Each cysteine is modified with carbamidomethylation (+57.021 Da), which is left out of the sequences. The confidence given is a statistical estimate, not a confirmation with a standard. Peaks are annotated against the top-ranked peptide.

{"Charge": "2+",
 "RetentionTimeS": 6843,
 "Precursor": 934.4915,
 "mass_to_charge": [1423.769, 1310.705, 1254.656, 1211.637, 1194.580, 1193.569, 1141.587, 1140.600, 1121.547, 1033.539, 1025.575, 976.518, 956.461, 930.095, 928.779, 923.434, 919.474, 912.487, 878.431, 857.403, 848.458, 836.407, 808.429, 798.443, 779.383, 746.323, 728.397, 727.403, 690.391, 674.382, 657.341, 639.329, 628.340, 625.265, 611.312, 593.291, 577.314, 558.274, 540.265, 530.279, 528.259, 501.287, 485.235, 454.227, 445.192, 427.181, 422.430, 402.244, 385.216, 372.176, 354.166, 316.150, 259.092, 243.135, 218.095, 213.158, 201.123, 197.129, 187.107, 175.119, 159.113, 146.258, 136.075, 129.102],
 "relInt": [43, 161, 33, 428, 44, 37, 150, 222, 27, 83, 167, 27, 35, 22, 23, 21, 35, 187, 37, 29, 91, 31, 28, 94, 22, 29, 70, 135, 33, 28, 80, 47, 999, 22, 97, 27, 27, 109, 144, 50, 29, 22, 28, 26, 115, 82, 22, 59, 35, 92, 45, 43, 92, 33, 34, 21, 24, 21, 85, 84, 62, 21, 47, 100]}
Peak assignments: 175.12 y1, 402.24 y3, 628.34 y5, 727.40 y6, 798.44 y7, 912.49 y8, 1025.58 y9, 1140.60 y10, 1211.64 y11, 1310.71 y12, 187.11 b2, 316.15 b3, 445.19 b4, 558.27 b5, 657.34 b6, 385.22 y3-17, 611.31 y5-17, 427.18 b4-18, 540.27 b5-18, 639.33 b6-18, 159.11 a2, 530.28 a5, 197.13 VP internal, 213.16 LV internal, 243.14 EL internal, 259.09 EE internal, 354.17 EEL-18 internal, 372.18 EEL internal, 454.23 PENI internal
Ranked matches: {"SVEELVADLNAVPENIR": 0.99}
Precursor error: -0.1 ppm
Share of listed intensity explained: 73%
Bonds covered: 13 of 16
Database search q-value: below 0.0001
Organism: Bacillus atrophaeus
Observed mass: 1866.968 Da

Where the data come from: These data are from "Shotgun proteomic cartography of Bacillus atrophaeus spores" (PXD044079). Source organism: Bacillus atrophaeus ATCC 9372. Conditions of this sample: strain: ATCC 9372; material: spores; extract: SDS-PAGE single band, trypsin digest. Proteolysis: trypsin. The instrument used was Q Exactive HF.